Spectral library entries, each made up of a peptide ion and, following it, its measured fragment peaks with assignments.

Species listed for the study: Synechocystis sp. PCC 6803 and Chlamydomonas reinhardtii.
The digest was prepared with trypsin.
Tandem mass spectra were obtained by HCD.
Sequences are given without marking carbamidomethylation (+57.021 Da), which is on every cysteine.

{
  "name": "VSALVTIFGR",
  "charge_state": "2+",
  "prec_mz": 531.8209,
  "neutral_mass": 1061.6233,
  "ions": [[120.081, 59.1, "Imm-F"], [128.533, 6.9], [137.525, 6.5], [157.133, 7.8, "internal AL-CO"], [162.050, 6.8], [169.097, 21.7, "b2-H2O+"], [171.369, 6.5], [172.530, 6.9], [185.129, 10.4, "internal AL"], [187.107, 6.7, "b2+"], [199.141, 8.3], [215.139, 7.8, "internal TI"], [226.268, 100.0], [226.284, 55.5], [233.164, 36.6, "internal IF-CO"], [240.134, 36.1, "b3-H2O+"], [244.166, 12.7], [258.144, 13.0, "b3+"], [261.160, 8.9, "internal IF"], [269.658, 6.7], [302.463, 6.7], [307.407, 7.7], [343.233, 9.4, "a4+"], [371.231, 9.5, "b4+"], [379.206, 11.7, "y3+"], [379.491, 6.6], [492.293, 13.1, "y4+"], [506.508, 7.7], [558.296, 7.8], [593.339, 56.6, "y5+"], [601.367, 11.0], [692.409, 50.5, "y6+"], [725.579, 6.3], [801.444, 12.8], [805.491, 31.4, "y7+"], [876.530, 25.4, "y8+"], [963.555, 26.0, "y9+"]]
}
Certainty: confident, 99%

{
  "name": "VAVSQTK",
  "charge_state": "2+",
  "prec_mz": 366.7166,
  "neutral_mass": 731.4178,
  "ions": [[121.945, 9.8], [124.723, 10.7], [129.969, 10.1], [141.277, 9.9], [143.117, 60.1, "a2+"], [143.657, 10.0], [171.113, 46.9, "b2+"], [181.179, 9.8], [226.278, 100.0], [248.160, 37.3, "y2+"], [463.250, 61.2, "y4+"], [500.749, 11.4], [562.319, 45.2, "y5+"], [633.354, 67.3, "y6+"], [707.293, 9.4]]
}
Certainty: confident, 99%

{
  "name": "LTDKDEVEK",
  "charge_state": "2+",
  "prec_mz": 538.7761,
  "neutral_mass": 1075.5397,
  "ions": [[129.102, 24.1, "y1-H2O+"], [129.424, 8.0], [147.113, 18.4, "y1+"], [163.195, 8.1], [187.144, 12.8, "a2+"], [215.139, 9.0, "b2+"], [226.271, 100.0], [226.286, 15.9], [240.605, 9.5], [248.236, 10.3], [252.194, 9.0], [266.279, 8.0], [276.157, 9.9, "y2+"], [305.371, 9.8], [413.080, 10.2], [482.235, 18.7, "y8++"], [529.772, 13.1, "prec-H2O++"], [619.293, 17.8, "y5+"], [747.387, 16.8, "y6+"], [862.416, 24.1, "y7+"], [863.397, 9.4], [963.459, 34.8, "y8+"]]
}
Certainty: confident, 99%

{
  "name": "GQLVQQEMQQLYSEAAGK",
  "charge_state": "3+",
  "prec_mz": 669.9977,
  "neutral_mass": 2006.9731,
  "ions": [[129.066, 13.4, "internal AG"], [129.102, 13.7, "y1-H2O+"], [136.075, 37.0, "Imm-Y"], [158.092, 10.5, "a2+"], [167.959, 10.7], [169.061, 32.7, "b2-NH3+"], [186.087, 81.7, "b2+"], [186.123, 15.0, "y2-H2O+"], [186.292, 10.5], [197.003, 9.9], [197.129, 13.6], [204.134, 31.5, "y2+"], [213.160, 12.6, "internal LV"], [226.279, 90.8], [240.098, 21.7], [272.822, 10.9], [275.171, 22.1, "y3+"], [284.299, 10.3], [299.171, 52.1, "b3+"], [314.147, 9.6], [346.209, 24.1, "y4+"], [369.139, 11.8], [370.245, 13.5, "a4+"], [398.239, 12.3, "b4+"], [475.249, 17.5, "y5+"], [530.264, 12.8], [562.283, 57.5, "y6+"], [602.570, 10.2], [725.344, 100.0, "y7+"], [838.430, 56.8, "y8+"], [949.462, 18.1, "y9-NH3+"], [966.487, 25.6, "y9+"], [1200.948, 11.8], [1233.448, 11.3], [1371.241, 10.3], [1876.203, 11.3]]
}
Certainty: confident, 99%

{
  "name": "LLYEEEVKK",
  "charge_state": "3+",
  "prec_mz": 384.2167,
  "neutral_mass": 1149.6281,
  "ions": [[129.102, 30.1, "y1-H2O+"], [136.076, 74.9, "Imm-Y"], [161.289, 8.5], [167.996, 10.1], [172.536, 9.9], [173.301, 9.5], [199.180, 31.1, "a2+"], [225.200, 9.2], [226.270, 100.0], [227.176, 10.5, "b2+"], [228.170, 10.2, "internal VK"], [249.159, 25.7], [265.118, 27.3, "internal YE-CO"], [275.208, 13.2, "y2+"], [289.920, 9.3], [293.112, 16.3, "internal YE"], [311.785, 9.9], [425.565, 9.8], [462.737, 16.3, "y7++"], [632.359, 19.8, "y5+"], [761.404, 46.9, "y6+"], [924.463, 11.9, "y7+"], [1182.360, 9.4]]
}
Certainty: confident, 99%